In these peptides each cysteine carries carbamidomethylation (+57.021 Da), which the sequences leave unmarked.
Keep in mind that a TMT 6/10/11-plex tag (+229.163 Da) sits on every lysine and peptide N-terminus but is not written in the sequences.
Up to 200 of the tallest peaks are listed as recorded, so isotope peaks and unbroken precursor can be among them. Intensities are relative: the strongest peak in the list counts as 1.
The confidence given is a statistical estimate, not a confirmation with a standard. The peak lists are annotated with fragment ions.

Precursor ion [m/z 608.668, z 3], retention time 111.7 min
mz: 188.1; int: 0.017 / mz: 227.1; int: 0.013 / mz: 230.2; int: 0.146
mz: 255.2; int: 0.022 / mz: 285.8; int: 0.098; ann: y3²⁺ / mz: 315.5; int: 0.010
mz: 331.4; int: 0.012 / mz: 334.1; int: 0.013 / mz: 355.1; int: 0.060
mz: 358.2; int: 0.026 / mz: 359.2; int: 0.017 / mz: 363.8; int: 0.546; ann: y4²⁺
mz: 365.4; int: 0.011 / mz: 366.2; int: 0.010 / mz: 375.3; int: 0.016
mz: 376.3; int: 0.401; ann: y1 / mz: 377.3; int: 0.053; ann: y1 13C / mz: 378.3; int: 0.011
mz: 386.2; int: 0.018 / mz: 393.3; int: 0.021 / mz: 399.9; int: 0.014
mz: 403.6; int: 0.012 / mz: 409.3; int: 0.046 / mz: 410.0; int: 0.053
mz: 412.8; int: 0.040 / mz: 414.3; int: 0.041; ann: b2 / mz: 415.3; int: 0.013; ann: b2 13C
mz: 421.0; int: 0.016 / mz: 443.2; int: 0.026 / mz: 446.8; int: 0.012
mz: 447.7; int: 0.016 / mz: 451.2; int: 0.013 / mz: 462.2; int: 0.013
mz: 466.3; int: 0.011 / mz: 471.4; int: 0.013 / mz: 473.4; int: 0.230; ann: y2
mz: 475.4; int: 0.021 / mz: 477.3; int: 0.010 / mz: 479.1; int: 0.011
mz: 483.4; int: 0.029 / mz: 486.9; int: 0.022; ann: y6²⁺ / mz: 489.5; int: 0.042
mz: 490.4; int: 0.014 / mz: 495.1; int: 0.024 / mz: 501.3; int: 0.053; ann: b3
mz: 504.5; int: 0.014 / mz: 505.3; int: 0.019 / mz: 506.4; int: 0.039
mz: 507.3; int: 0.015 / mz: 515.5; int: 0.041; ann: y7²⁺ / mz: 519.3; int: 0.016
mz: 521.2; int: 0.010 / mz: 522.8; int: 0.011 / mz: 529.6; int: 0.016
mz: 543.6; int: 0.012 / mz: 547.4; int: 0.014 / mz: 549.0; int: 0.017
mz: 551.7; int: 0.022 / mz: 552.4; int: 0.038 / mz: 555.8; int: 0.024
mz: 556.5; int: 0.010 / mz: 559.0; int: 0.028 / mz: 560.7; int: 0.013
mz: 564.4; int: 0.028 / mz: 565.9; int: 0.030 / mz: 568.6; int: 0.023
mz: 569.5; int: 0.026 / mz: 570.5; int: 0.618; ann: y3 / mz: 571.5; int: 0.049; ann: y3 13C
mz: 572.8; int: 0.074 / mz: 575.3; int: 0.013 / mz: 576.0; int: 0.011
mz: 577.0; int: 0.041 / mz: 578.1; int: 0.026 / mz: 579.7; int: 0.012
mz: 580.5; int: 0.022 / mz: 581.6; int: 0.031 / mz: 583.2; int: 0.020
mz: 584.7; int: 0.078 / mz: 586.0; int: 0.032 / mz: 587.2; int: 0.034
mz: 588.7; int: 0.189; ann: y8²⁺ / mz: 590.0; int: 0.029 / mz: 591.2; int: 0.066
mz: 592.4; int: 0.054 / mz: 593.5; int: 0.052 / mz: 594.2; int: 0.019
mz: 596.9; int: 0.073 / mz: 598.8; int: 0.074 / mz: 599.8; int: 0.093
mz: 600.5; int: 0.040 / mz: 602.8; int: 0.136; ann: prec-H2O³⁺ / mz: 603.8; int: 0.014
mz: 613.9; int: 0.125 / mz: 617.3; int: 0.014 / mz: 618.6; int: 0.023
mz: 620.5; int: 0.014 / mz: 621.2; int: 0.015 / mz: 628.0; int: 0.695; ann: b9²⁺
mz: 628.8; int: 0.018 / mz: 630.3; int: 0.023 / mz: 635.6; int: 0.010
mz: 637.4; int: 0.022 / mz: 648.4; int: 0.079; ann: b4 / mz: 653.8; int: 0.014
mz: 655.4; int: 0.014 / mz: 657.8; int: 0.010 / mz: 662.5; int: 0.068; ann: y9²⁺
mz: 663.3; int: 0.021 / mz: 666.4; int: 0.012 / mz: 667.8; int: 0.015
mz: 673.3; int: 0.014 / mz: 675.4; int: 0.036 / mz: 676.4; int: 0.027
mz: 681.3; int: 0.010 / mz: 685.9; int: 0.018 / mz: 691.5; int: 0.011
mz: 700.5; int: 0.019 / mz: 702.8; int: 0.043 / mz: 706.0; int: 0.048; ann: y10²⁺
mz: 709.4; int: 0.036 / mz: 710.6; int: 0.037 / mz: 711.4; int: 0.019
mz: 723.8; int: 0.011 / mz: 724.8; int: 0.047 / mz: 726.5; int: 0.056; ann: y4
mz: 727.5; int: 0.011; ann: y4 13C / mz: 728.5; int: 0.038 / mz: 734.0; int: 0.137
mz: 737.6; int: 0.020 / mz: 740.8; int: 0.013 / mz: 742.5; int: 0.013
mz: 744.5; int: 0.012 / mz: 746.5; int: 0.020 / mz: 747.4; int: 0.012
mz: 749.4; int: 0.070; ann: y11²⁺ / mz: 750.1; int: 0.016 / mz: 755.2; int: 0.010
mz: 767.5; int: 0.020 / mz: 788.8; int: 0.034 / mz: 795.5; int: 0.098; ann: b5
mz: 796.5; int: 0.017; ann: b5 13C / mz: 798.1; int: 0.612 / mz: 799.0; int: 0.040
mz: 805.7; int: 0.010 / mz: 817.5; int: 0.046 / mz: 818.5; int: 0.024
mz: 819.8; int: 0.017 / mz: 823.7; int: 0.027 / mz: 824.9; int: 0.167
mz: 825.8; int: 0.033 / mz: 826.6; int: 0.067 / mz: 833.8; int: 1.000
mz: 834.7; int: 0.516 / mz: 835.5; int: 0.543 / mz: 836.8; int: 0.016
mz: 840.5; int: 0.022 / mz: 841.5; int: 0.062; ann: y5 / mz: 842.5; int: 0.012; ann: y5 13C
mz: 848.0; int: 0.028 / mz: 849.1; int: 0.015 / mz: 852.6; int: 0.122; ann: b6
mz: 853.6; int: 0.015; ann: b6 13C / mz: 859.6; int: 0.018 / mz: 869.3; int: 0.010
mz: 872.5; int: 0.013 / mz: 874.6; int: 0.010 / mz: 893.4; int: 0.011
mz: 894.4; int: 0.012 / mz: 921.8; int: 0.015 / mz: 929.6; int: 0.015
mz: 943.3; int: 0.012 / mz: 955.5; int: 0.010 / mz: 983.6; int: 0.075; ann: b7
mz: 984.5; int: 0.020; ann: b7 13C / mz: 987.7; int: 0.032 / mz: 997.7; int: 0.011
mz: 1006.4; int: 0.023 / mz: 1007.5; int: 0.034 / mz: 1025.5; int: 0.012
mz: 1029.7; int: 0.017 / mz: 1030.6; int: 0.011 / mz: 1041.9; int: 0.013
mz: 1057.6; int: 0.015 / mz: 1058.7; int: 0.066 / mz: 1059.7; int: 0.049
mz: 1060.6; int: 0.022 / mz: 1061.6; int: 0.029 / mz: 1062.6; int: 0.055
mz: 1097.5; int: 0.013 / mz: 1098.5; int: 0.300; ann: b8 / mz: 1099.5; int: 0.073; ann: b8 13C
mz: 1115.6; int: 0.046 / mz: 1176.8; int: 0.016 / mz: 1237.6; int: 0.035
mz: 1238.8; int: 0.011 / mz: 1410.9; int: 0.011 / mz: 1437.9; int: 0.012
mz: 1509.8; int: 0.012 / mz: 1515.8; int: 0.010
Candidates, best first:
- PSSFFGMDRPPK, confident, 99%
Modified residues: only the fixed ones; Calculated monoisotopic mass: 1822.9806 Da; Intensity explained: 38%; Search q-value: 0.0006; Source protein: GDP-fucose protein O-fucosyltransferase 1 (POFUT1, Q9H488); Species: Homo sapiens; Observed mass: 1822.982 Da; Residues whose order the peaks leave open: none

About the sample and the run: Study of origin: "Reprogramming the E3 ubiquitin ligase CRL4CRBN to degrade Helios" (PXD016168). The sample comes from Homo sapiens. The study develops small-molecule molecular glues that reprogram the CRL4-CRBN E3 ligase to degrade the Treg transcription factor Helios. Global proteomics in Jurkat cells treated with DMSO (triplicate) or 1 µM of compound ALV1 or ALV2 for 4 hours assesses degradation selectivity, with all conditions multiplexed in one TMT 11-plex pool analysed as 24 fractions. The sample: run type: fraction series; strain: Jurkat; material: cells; health: T-cell acute lymphoblastic leukemia cell line; time: 4 hours; tmt channels: vehicle (DMSO) x3, ALV1 1 µM, ALV2 1 µM; fraction: 19. The sample was digested using trypsin. Peptides were fragmented with CID and the spectra were recorded on Orbitrap Fusion Lumos. Low-resolution MS/MS; allow 0.5 m/z on fragment masses.